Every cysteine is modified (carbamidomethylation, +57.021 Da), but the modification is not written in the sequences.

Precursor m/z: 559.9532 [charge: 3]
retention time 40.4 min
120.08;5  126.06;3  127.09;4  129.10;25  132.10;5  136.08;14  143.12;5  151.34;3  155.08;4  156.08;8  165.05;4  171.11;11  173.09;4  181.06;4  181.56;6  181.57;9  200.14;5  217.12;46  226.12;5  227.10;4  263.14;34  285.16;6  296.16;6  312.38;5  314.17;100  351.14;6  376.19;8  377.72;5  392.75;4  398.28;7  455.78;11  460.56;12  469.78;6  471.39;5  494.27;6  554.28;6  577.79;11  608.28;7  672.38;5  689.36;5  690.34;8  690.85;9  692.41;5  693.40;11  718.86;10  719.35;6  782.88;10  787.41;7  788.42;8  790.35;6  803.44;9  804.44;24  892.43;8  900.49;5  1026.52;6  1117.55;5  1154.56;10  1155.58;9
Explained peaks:
m/z 263.14: y2 +PF
m/z 1026.52: y8
m/z 1154.56: y10 +GA
m/z 577.79: y10^2
m/z 690.34: y12^2 +PQ
m/z 718.86: y13^2 +G
m/z 782.88: y15^2 +GA
m/z 171.11: b2 +LG
m/z 892.43: b10-NH3
m/z 143.12: a2
m/z 554.28: prec-NH3^3
m/z 226.12: int(AGP)
m/z 120.08: immonium F
Proposed peptides:
* LGAGPQGAQEVRNHPF (0.90)
Calculated mass: 1676.8383 Da
Share of listed intensity explained: 22%
Source protein: Ribosomal protein S6 kinase alpha-4 (RPS6KA4, O75676)
Species: Homo sapiens
Specificity: one end was not made by the enzyme
Stretches of unproven order: P5-Q6, G7-A8, Q9-H14, P15-F16

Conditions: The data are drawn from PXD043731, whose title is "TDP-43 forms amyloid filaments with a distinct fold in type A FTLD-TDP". Sample organism: Homo sapiens. The peptides result from digestion with chymotrypsin. The peptide ions were fragmented by HCD; the mass spectrometer was Orbitrap Eclipse.